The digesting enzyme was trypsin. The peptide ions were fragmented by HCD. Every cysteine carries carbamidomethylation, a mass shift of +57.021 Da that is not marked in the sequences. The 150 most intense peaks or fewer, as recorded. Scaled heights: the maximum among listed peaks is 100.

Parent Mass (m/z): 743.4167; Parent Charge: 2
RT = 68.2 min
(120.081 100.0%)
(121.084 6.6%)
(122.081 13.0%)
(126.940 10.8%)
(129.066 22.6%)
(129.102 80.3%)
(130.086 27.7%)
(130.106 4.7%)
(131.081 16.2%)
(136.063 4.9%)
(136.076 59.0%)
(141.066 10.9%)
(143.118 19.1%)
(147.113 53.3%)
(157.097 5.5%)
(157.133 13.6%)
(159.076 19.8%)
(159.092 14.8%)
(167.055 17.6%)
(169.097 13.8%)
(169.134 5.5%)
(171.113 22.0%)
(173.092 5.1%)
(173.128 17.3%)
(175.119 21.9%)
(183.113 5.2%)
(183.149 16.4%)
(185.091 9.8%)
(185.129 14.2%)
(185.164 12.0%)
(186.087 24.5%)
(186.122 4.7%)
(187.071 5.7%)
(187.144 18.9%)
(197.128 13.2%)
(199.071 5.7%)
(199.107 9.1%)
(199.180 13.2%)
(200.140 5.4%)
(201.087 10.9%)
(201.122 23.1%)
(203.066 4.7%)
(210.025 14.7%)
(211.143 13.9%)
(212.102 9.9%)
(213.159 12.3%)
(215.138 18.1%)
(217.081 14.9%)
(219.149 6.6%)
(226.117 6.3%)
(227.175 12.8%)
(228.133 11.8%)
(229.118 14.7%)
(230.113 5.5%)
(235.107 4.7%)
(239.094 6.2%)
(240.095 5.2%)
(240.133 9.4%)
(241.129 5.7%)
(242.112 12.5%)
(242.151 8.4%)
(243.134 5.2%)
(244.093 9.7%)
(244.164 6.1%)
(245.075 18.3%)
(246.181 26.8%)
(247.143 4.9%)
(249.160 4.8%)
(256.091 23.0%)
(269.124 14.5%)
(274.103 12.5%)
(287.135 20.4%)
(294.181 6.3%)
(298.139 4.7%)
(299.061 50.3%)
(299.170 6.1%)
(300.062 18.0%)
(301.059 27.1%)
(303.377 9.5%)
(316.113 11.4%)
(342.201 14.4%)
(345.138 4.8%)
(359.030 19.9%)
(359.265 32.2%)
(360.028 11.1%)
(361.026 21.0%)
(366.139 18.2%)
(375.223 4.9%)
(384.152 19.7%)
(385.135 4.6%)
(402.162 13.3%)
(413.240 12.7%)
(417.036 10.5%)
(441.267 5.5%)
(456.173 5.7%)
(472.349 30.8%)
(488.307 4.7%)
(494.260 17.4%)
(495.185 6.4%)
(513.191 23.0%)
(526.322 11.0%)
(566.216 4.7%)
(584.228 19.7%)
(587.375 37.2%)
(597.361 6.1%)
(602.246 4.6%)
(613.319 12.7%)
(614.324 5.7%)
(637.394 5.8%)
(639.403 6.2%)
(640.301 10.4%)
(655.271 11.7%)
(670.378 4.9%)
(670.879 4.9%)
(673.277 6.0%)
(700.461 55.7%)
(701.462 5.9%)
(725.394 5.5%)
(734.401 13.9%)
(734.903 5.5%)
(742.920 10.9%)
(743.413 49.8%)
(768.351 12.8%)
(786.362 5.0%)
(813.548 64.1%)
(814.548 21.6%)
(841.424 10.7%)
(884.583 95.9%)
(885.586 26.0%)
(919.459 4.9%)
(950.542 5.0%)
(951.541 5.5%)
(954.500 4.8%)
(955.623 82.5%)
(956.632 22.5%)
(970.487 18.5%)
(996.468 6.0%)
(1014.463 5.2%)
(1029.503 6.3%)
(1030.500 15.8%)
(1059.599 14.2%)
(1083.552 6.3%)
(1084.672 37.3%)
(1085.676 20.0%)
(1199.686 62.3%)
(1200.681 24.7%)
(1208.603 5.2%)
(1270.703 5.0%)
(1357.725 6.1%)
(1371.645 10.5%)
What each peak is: 147.113 y1 +K; 246.181 y2 +V; 359.265 y3 +L; 472.349 y4 +I; 587.375 y5 +D; 700.461 y6 +I; 813.548 y7 +L; 884.583 y8 +A; 955.623 y9 +A; 1199.686 y11 +DE; 129.066 b2 +GA; 186.087 b3 +G; 287.135 b4 +T; 402.162 b5 +D; 602.246 b7 +EA; 673.277 b8 +A; 786.362 b9 +L; 1014.463 b11 +ID; 129.102 y1-H2O; 130.086 y1-NH3; 670.378 y13-H2O++; 269.124 b4-H2O; 384.152 b5-H2O; 513.191 b6-H2O; 584.228 b7-H2O; 655.271 b8-H2O; 768.351 b9-H2O; 996.468 b11-H2O; 734.401 precursor-H2O++; 743.413 precursor++; 131.081 int(GT-CO); 141.066 int(GT-H2O); 157.133 int(AL-CO); 159.076 int(GT); 173.092 int(EA-CO); 185.129 int(AL); 185.164 int(LV-CO); 199.071 int(TD-H2O); 199.180 int(LI-CO); 201.087 int(EA); 201.122 int(ID-CO); 212.102 int(AGT-H2O); 213.159 int(LV); 217.081 int(TD); 227.175 int(LI); 229.118 int(ID); 230.113 int(AGT); 245.075 int(DE); 256.091 int(GTD-H2O); 274.103 int(GTD); 316.113 int(DEA); 342.201 int(LID); 345.138 int(AGTD); 413.240 int(ALID); 441.267 int(DILV); 130.106 y1-H2O isotope; 670.879 y13-H2O++ isotope; 701.462 y6 isotope; 734.903 precursor-H2O++ isotope; 814.548 y7 isotope; 885.586 y8 isotope; 956.632 y9 isotope; 1200.681 y11 isotope
Putative IDs: {"GAGTDEAALIDILVK": "90%"}
Mods: none
Intensity explained: 56%